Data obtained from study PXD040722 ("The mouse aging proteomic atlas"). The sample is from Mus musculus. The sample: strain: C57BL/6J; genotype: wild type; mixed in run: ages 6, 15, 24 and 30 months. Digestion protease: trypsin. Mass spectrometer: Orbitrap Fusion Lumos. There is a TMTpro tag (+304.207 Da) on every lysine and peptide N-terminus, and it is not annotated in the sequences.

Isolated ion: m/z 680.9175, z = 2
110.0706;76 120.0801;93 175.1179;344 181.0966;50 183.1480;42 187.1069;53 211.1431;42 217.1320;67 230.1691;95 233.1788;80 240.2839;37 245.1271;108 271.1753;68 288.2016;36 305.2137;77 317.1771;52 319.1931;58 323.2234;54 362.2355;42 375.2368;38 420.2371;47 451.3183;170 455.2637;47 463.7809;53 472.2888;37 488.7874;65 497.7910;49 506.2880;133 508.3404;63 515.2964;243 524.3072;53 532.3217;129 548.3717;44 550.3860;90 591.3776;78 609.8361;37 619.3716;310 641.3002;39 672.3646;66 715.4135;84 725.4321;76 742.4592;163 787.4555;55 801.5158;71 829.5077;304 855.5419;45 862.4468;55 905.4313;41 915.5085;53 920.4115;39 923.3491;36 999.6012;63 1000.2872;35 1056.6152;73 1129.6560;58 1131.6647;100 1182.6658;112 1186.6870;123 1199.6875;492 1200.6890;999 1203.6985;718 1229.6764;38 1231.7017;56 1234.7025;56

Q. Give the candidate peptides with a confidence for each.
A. GGSLPLPFLR
Confidence in the match: 99%

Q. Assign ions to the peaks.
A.
| m/z | ion |
|---|---|
| 120.0801 | F immonium |
| 175.1179 | y1 |
| 271.1753 | y2-NH3 |
| 288.2016 | y2 |
| 305.2137 | tag ion |
| 362.2355 | b1 |
| 455.2637 | int PLPF |
| 506.2880 | b3 |
| 515.2964 | y4-NH3 |
| 532.3217 | y4 |
| 591.3776 | a4 |
| 619.3716 | b4 |
| 725.4321 | y6-NH3 |
| 742.4592 | y6 |
| 801.5158 | a6 |
| 829.5077 | b6 |
| 855.5419 | y7 |
| 999.6012 | y9 |

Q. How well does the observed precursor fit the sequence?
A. Calculated m/z: 680.9172; error: +0.4 ppm.